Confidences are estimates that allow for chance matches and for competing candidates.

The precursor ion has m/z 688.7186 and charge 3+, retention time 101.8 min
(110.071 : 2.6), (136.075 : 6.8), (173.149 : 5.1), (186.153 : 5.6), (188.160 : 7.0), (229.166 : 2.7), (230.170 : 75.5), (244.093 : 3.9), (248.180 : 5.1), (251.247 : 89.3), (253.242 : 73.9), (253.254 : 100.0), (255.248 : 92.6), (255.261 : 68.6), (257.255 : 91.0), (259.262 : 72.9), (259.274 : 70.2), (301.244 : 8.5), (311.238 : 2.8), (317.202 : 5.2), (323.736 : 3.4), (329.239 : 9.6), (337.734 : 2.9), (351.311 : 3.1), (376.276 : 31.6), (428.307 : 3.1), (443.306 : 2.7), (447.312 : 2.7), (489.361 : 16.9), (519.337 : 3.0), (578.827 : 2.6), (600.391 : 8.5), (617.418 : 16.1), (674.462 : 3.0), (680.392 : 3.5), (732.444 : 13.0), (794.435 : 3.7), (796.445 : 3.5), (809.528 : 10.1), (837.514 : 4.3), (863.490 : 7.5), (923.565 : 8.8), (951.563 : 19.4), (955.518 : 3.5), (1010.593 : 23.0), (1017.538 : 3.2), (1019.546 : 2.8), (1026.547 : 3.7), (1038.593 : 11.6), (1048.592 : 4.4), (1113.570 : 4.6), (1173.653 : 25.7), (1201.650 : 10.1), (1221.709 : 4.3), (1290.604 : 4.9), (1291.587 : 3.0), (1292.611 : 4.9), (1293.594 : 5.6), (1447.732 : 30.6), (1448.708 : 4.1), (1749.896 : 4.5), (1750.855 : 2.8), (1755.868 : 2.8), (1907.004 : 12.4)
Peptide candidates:
1. [TMT6plex]-SK[TMT6plex]YNSYMDQLK[TMT6plex] (99%)
Mods: a TMT 6/10/11-plex tag on the N-terminus, a TMT 6/10/11-plex tag on K2 and a TMT 6/10/11-plex tag on K11; Formula: C84[13C]12H153N18[15N]3O26S; Calculated mass: 2063.1330 Da; Cleavages seen: 10 of 10; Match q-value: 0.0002; Observed mass: 2063.134 Da; Order not shown by the fragments: none
Labelled peaks:
immonium Y: 136.075
whole tag: 230.170
b1: 317.202
b2^2: 337.734
y1: 376.276
y2: 489.361
y3-17: 600.391
y3: 617.418
b2: 674.462
y4: 732.444
a3: 809.528
b3: 837.514
y5: 863.490
a4: 923.565
b4: 951.563
y6: 1026.547
b5: 1038.593
y7: 1113.570
b6: 1201.650
b8: 1447.732

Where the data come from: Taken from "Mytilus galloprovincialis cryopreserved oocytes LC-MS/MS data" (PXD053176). The sample is from Mytilus galloprovincialis. Sample details: material: oocytes; multiplexed conditions: seawater control, DMSO 1.5 M, ethylene glycol 1.5 M, each cryoprotectant with flash freezing or monitored slow freezing; fraction: 7. Enzyme used for proteolysis: trypsin. Run on LTQ Orbitrap Elite.